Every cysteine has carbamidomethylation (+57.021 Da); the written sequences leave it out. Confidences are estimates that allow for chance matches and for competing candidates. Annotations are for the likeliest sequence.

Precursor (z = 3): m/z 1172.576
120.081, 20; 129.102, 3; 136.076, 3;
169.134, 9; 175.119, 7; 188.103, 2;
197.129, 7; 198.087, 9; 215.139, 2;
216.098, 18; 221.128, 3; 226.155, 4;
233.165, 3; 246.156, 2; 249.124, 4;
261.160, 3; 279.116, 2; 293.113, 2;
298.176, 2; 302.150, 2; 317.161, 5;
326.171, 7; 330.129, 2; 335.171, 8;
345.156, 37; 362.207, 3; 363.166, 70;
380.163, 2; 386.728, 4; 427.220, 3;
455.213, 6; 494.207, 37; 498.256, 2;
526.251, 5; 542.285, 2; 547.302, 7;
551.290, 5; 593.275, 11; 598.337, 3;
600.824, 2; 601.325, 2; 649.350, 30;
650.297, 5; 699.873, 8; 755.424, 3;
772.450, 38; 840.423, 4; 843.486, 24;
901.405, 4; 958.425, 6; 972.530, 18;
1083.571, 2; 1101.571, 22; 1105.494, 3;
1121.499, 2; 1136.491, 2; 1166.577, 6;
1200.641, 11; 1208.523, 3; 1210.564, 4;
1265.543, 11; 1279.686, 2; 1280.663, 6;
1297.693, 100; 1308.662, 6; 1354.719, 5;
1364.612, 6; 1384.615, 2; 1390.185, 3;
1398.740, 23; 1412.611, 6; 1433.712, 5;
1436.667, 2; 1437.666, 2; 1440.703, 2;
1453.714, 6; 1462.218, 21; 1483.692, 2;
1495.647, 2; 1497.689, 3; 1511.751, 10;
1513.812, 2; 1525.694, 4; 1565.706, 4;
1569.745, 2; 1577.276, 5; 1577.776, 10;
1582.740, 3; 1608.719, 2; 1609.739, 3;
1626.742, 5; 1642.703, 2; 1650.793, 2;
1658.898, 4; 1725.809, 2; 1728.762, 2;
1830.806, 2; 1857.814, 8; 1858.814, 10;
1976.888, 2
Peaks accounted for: 120.08 imm(F), 136.08 imm(Y), 169.13 int. PV-CO, 175.12 y1, 188.10 a2, 197.13 int. PV, 198.09 b2-H2O, 215.14 int. LT, 216.10 b2, 221.13 int. TF-CO, 226.16 int. PK, 233.17 int. FL-CO, 246.16 y2, 249.12 int. TF, 261.16 int. FL, 279.12 int. FM, 293.11 int. EY, 298.18 int. TPV, 326.17 int. PVE, 330.13 int. EEA, 335.17 a3, 345.16 b3-H2O, 362.21 int. FLT, 363.17 b3, 380.16 int. TFM, 386.73 y7++, 427.22 int. TPVE, 455.21 int. PVEE, 494.21 b4, 526.25 int. PVEEA, 542.29 y10-H2O++, 547.30 y5, 551.29 y10++, 593.28 b5, 598.34 int. PKGMLA, 600.82 y11++, 601.33 y11++ isotope, 649.35 y12++, 650.30 b6, 699.87 y13++, 755.42 y7-NH3, 772.45 y7, 843.49 y8, 972.53 y9, 1083.57 y10-H2O, 1101.57 y10, 1166.58 parent-H2O+++, 1200.64 y11, 1210.56 b11, 1279.69 y12-H2O, 1280.66 y12-NH3, 1297.69 y12, 1308.66 y23++, 1390.19 y24++, 1398.74 y13, 1433.71 y25++, 1436.67 b13, 1437.67 b13 isotope, 1453.71 y26-NH3++, 1462.22 y26++, 1511.75 y27++, 1565.71 b14, 1577.28 y28++, 1577.78 y28++ isotope, 1650.79 y29++, 1658.90 y15, 1728.76 b15, 1857.81 b16, 1858.81 b16 isotope
Candidate peptides:
  [+43.0058]-ATFMVGSYGPRPEEYEFLTPVEEAPKGMLAR 0.99
Modifications: carbamylation on the N-terminus
Cleavages seen: 22 of 30
Source protein: Rho GDP-dissociation inhibitor 2 (ARHGDIB, P52566)
Species: Homo sapiens
Observed mass: 3514.706 Da
Order not fixed by the main ion series: A1-T2, G9-R11, P12-E13, F17-L18, P25-K26, G27-L29

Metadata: Sample species: Homo sapiens. The sample: clinical group: histologically normal; time: adult; material: natural killer cells; extract: basic reversed-phase peptide fractionation; method: basic reversed-phase fractionation, LTQ Orbitrap Elite; fraction: 17. Proteolytic enzyme: trypsin. The experiment used HCD for fragmentation.